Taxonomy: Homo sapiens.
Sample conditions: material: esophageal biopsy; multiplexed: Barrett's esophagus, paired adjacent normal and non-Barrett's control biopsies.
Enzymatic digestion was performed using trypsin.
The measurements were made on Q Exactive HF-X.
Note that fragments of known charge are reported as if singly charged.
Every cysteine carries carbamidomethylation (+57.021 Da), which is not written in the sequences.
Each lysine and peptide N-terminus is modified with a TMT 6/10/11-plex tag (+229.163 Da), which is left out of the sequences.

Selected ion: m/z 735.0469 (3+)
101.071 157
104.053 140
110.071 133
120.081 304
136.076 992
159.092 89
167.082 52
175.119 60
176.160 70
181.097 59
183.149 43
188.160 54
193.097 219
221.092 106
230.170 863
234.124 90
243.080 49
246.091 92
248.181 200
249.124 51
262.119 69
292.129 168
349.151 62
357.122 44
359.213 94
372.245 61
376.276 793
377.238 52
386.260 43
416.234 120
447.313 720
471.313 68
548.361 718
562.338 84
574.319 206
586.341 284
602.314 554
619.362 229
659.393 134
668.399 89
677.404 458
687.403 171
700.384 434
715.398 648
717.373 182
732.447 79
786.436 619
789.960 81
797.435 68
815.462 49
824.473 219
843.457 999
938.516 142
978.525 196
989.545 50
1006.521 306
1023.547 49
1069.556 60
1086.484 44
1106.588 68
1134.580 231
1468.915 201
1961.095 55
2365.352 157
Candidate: EGWLAGYQMNFETAK [99%]
PTMs: only the fixed ones; Formula: C95[13C]8H153N21[15N]2O28S; Calculated mass: 2202.1185 Da; Error: +0.2 ppm; Share of listed intensity explained: 78%; Bond coverage: 14 of 14; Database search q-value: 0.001; From protein: Non-selective voltage-gated ion channel VDAC1 (VDAC1, P21796); Position in protein: 147-161; Protein's organism: Homo sapiens; Neutral mass: 2202.119 Da; Peptide ends: one end was not made by the enzyme
Explained peaks:
- 101.071: Q immonium
- 104.053: M immonium
- 120.081: F immonium
- 136.076: Y immonium
- 159.092: W immonium
- 193.097: internal-GY-CO
- 221.092: internal-GY
- 230.170: cleaved tag
- 234.124: internal-NF-CO
- 246.091: internal-MN
- 262.119: internal-NF
- 292.129: internal-YQ
- 349.151: internal-GYQ
- 359.213: b1
- 376.276: y1
- 416.234: b2
- 447.313: y2
- 548.361: y3
- 574.319: a3
- 602.314: b3
- 659.393: y4-H2O
- 677.404: y4
- 687.403: a4
- 715.398: b4
- 786.436: b5
- 815.462: a6
- 824.473: y5
- 843.457: b6
- 938.516: y6
- 978.525: a7
- 1006.521: b7
- 1069.556: y7
- 1106.588: a8
- 1134.580: b8